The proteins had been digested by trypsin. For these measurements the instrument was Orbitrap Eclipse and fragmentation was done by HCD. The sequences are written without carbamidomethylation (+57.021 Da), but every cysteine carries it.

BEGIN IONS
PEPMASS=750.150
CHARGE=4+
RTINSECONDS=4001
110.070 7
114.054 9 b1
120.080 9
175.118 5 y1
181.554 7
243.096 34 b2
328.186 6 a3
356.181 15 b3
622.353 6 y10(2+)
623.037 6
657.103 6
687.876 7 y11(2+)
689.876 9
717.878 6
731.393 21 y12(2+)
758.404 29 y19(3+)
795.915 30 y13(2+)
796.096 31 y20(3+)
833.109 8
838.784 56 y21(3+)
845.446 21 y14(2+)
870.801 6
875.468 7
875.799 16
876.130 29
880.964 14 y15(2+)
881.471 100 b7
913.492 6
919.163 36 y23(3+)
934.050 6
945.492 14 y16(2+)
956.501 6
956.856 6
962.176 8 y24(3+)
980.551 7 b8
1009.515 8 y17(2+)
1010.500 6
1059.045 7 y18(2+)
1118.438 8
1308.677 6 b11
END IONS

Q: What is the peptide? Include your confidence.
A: (ac)-AELQQLRVQEAVESMVKSLERENIR, probability 0.99

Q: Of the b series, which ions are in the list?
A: b1, b2, b3, b7, b8 and b11.

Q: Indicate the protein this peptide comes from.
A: Protein FAM136A (FAM136A, Q96C01), residues 2 to 26.

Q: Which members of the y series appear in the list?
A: y1, y10, y11, y12, y13, y14, y15, y16, y17, y18, y19, y20, y21, y23 and y24.

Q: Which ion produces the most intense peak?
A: Ion b7 is the peak at m/z 881.471: the first 7 residues (AELQQLR), charge 1+.